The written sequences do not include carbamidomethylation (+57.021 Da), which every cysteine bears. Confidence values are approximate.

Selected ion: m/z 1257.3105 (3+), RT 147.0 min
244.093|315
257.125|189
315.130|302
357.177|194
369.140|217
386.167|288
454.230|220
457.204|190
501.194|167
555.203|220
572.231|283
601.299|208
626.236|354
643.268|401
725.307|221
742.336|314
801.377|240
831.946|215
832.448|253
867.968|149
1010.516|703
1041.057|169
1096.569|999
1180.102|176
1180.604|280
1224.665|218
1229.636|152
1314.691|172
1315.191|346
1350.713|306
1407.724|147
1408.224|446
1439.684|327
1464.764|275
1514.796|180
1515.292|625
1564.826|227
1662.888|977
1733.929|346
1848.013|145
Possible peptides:
#1 AANEADAVTLDAGLVYDAYLAPNNLKPVVAEFYGSK 0.99
Formula: C171H261N41O55 | Theoretical neutral mass: 3768.8887 Da | Intensity explained: 81% | Protein: Serotransferrin (TF, P02787) | Residues whose order the peaks leave open: A1-N3, T9-L10, D11-A12, G13-L14, Y16-D17, A18-L20, P22-L25, P27-V29, A30-E31, Y33-K36
Fragment assignments:
int NE	244.093
b3	257.125
int ANE	315.130
int ADAV	357.177
b4-NH3	369.140
b4	386.167
y4	454.230
b5	457.204
b6-NH3	555.203
b6	572.231
y5	601.299
b7-NH3	626.236
b7	643.268
b8-NH3	725.307
b8	742.336
y7	801.377
y15(2+)	831.946
y15(2+) M+1	832.448
y19(2+)	1041.057
y10	1096.569
y21(2+)	1180.102
y21(2+) M+1	1180.604
y11	1224.665
y22(2+)	1229.636
y24(2+)	1314.691
y24(2+) M+1	1315.191
y26(2+)	1407.724
y26(2+) M+1	1408.224
y28(2+)	1514.796
y28(2+) M+1	1515.292
y15	1662.888
y16	1733.929

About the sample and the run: Organism of origin: Homo sapiens. Sample details: material: stimulated saliva; extract: LysC and trypsin digest; method: nano-LC C18 reversed phase, Q Exactive HF, top12 DDA HCD. Note that fragmentation was by HCD.